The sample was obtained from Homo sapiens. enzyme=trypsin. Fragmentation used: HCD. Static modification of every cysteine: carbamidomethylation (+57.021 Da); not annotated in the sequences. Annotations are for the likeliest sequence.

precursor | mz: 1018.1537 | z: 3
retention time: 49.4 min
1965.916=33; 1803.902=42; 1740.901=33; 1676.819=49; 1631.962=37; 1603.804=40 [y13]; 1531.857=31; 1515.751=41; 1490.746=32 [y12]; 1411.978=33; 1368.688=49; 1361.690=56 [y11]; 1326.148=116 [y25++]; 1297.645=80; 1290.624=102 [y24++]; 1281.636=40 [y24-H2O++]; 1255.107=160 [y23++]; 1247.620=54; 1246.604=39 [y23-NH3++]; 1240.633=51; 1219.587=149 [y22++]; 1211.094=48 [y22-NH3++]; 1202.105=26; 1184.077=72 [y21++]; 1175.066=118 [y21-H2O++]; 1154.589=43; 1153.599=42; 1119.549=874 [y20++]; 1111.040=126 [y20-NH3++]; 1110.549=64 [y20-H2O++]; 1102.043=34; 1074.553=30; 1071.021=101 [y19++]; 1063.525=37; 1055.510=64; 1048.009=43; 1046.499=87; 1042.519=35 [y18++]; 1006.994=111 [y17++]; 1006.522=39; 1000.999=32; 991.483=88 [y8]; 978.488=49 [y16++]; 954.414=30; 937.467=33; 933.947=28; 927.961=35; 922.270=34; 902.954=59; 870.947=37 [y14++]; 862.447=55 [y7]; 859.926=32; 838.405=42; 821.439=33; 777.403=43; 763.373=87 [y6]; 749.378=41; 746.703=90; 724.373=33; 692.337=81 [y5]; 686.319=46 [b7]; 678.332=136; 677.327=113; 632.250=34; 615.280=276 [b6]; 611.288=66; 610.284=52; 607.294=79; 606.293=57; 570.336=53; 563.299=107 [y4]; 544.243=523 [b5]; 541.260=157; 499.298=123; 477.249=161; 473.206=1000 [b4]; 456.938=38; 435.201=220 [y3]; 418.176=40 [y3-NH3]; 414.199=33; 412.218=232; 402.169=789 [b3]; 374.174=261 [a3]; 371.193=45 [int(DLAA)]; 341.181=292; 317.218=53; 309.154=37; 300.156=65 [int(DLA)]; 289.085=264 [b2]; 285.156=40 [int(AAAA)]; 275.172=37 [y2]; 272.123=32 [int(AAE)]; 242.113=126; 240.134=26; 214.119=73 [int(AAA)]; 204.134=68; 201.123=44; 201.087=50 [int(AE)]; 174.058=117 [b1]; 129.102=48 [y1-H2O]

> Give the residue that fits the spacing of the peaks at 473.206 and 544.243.
Measured gap 71.037 versus residue mass 71.037: a match to alanine (A).

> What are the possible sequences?
(ac)-MDLAAAAEPGAGSQHLEVRDEVAEKCQK (0.99)

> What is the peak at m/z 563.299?
Ion y4 is the peak at m/z 563.299: the last 4 residues (KCQK), charge 1+.

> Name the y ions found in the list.
y2, y3, y4, y5, y6, y7, y8, y11, y12, y13, y14, y16, y17, y18, y19, y20, y21, y22, y23, y24 and y25.